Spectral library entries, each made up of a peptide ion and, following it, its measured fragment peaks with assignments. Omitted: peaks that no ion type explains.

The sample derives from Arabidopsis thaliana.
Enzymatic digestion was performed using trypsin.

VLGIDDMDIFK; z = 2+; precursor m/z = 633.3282
> 143.118 51 int LG-CO
> 147.113 25 y1
> 171.113 33 int LG
> 185.166 469 a2
> 213.160 190 b2
> 270.181 142 b3
> 286.140 16 int GID
> 294.181 86 y2
> 362.101 48 int DDM
> 401.168 26 int GIDD
> 407.266 73 y3
> 477.128 110 int DDMD
> 522.292 59 y4
> 583.793 13 y10^2
> 653.332 91 y5
> 768.362 100 y6
> 883.386 384 y7
> 996.468 97 y8
> 1035.480 14 y9-H2O
> 1053.492 1000 y9
> 1166.575 102 y10
Match probability: 99%

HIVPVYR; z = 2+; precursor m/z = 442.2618
> 158.093 20 y1-NH3
> 169.133 38 int VP-CO
> 175.119 165 y1
> 185.165 14 int IV-CO
> 197.128 63 int VP
> 213.160 13 int IV
> 223.155 625 a2
> 251.150 320 b2
> 321.155 94 y2-NH3
> 332.205 285 b3-H2O
> 338.182 16 y2
> 350.220 84 b3
> 517.277 115 y4-NH3
> 534.302 493 y4
> 616.348 23 y5-NH3
> 633.369 1000 y5
> 746.454 524 y6
Match probability: 98%

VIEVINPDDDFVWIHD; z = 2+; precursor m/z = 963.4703
> 159.091 35 imm W
> 185.164 394 a2
> 200.140 11 int IN-CO
> 201.123 88 int EV-CO
> 211.107 13 int EV-H2O
> 213.160 494 b2
> 228.134 53 int IN
> 229.118 127 int EV
> 243.134 89 int IE
> 253.094 14 y2-H2O
> 271.103 286 y2
> 314.208 14 a3
> 324.192 39 b3-H2O
> 327.203 49 int VIN
> 328.116 19 int PDD
> 342.202 1000 b3
> 384.188 82 y3
> 413.275 136 a4
> 423.260 13 b4-H2O
> 433.226 10 int FVW
> 437.230 39 int WIH
> 441.270 541 b4
> 443.142 70 int PDDD
> 455.288 82 int IEVI
> 456.243 42 int EVIN
> 526.357 33 a5
> 546.305 10 int FVWI
> 554.354 90 b5
> 570.266 330 y4
> 590.205 69 int PDDDF
> 629.773 87 y10^2
> 668.395 56 b6
> 669.329 84 y5
> 689.276 139 int PDDDFV
> 734.827 13 y12-NH3^2
> 816.405 97 y6
> 931.428 64 y7
> 1046.454 62 y8
> 1161.479 77 y9
> 1258.537 958 y10
> 1355.561 86 y11-NH3
> 1372.577 634 y11
> 1485.666 392 y12
> 1584.731 77 y13
> 1713.777 86 y14
Match probability: 99%

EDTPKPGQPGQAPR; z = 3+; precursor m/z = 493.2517
> 155.082 68 int PG
> 157.107 16 y1-H2O
> 158.092 12 y1-NH3
> 172.108 61 y3^2
> 175.119 71 y1
> 217.082 42 a2
> 226.155 240 int PK
> 227.065 114 b2-H2O
> 245.076 100 b2
> 255.145 172 y2-NH3
> 272.171 135 y2
> 283.139 199 int PGQ
> 304.662 18 y6-NH3^2
> 313.174 449 y6^2
> 326.183 18 y3-NH3
> 328.115 26 b3-H2O
> 343.209 170 y3
> 354.175 71 b7-H2O^2
> 380.230 73 int PKPG
> 445.728 132 y9-NH3^2
> 454.240 106 y9^2
> 471.269 199 y4
> 508.287 176 int PKPGQ
> 511.259 34 y5-NH3
> 518.289 40 y10^2
> 528.288 496 y5
> 558.303 35 y11-NH3^2
> 566.814 116 y11^2
> 608.317 44 y6-NH3
> 617.338 58 y12^2
> 625.341 1000 y6
> 890.451 70 y9-NH3
> 907.475 376 y9
Match probability: 99%

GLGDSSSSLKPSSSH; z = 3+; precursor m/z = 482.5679
> 143.118 946 a2
> 156.077 384 y1
> 171.113 269 b2
> 173.056 91 int GD
> 175.072 34 int SS
> 185.092 25 int PS
> 201.123 18 int SL
> 225.099 48 y2-H2O
> 228.135 21 b3
> 242.076 44 int GDS-H2O
> 243.109 95 y2
> 260.088 80 int GDS
> 359.157 38 int PSSS
> 417.176 49 y4
> 465.239 77 y9^2
> 496.218 37 y5-H2O
> 508.755 136 y10^2
> 514.225 785 y5
> 543.265 107 y11-H2O^2
> 552.271 345 y11^2
> 609.783 46 y12^2
> 629.285 137 y13-H2O^2
> 638.292 1000 y13^2
> 642.313 274 y6
> 755.404 100 y7
> 842.432 193 y8
> 929.467 177 y9
> 1016.501 49 y10
Match probability: 99%

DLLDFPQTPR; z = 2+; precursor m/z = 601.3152
> 175.119 39 y1
> 201.123 779 a2
> 226.119 43 int PQ
> 229.118 538 b2
> 255.145 36 y2-NH3
> 272.171 104 y2
> 299.669 93 y5^2
> 324.192 13 b3-H2O
> 327.167 41 int PQT
> 342.202 70 b3
> 376.187 17 int LDF
> 457.226 98 b4
> 501.276 53 y4
> 581.301 49 y5-NH3
> 598.329 1000 y5
> 727.378 20 y6-H2O
> 745.397 788 y6
> 842.415 22 y7-H2O
> 860.424 898 y7
> 973.511 334 y8
Match probability: 99%